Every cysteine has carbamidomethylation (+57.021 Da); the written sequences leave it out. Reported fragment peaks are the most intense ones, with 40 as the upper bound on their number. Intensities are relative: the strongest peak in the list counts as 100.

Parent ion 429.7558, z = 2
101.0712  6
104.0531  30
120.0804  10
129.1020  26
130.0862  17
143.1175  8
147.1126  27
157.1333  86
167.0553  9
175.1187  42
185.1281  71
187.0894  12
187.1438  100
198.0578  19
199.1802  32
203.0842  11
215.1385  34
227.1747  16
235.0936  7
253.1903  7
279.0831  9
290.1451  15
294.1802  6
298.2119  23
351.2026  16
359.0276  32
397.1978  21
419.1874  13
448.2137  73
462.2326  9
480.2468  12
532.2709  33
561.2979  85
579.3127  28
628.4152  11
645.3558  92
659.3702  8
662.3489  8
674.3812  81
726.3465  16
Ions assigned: {"175.12": "y1", "290.15": "y2", "448.21": "y4", "561.30": "y5", "674.38": "y6", "185.13": "b2", "298.21": "b3", "157.13": "a2", "199.18": "int LL-CO", "227.17": "int LL"}
Best candidate: ALLLGTDR, probability 0.98
Chemical formula: C37H67N11O12
Calculated mass: 857.4971 Da
Error: -0.0 ppm
Intensity explained: 45%
Backbone bonds with an ion: 5 of 7
From protein: GST N-terminal domain-containing protein (AXG93_154s1230, A0A176VI85)
Observed mass: 857.497 Da
Residues the ladder does not order: A1-L2, G5-T6

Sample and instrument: In terms of species, the sample is from Marchantia polymorpha. Conditions of this sample: run type: fraction series; material: thallus with rhizoids; pooled conditions: Tak-1, Tak-2, Mpfer-1, Mpmri-1; extract: strong cation exchange fractionation; fraction: SCX fraction 7. Cleaved with trypsin. Acquisition details: instrument Q Exactive Plus, fragmentation HCD.